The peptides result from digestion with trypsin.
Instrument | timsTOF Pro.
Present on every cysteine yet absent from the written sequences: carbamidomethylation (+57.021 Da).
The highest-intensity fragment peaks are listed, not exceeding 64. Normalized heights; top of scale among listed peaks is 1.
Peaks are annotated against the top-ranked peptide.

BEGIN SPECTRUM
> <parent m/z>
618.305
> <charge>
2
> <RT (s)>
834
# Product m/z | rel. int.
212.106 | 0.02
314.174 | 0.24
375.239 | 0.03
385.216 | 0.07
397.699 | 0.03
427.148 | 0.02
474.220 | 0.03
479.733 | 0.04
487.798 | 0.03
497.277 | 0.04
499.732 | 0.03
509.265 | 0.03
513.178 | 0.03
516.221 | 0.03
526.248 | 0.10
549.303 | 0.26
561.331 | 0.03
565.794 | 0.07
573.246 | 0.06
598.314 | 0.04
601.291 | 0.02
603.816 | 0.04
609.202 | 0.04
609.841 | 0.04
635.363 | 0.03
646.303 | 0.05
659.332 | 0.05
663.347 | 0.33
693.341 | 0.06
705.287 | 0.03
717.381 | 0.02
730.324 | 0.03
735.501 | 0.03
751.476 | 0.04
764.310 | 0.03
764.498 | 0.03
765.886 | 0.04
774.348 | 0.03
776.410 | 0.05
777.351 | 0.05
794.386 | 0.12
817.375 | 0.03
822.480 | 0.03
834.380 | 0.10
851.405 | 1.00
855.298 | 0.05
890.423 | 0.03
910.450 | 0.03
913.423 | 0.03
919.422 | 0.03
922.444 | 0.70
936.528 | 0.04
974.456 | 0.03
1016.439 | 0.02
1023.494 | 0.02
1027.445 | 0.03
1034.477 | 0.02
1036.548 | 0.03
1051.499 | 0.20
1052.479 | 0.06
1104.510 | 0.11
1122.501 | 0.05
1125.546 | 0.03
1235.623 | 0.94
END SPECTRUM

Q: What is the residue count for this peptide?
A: It has 12 residues.

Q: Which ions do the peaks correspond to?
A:
  375.239 y3
  549.303 y5
  663.347 y6
  794.386 y7
  397.699 y7 2+
  851.405 y8
  922.444 y9
  1051.499 y10
  526.248 y10 2+
  1122.501 y11
  314.174 b3
  774.348 b8
  974.456 b10
  777.351 y7-NH3
  834.380 y8-NH3
  1034.477 y10-NH3
  1104.510 y11-H2O

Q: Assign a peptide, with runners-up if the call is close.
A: LAEAGMNSSLSR, 99%

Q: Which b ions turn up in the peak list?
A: b3, b8 and b10.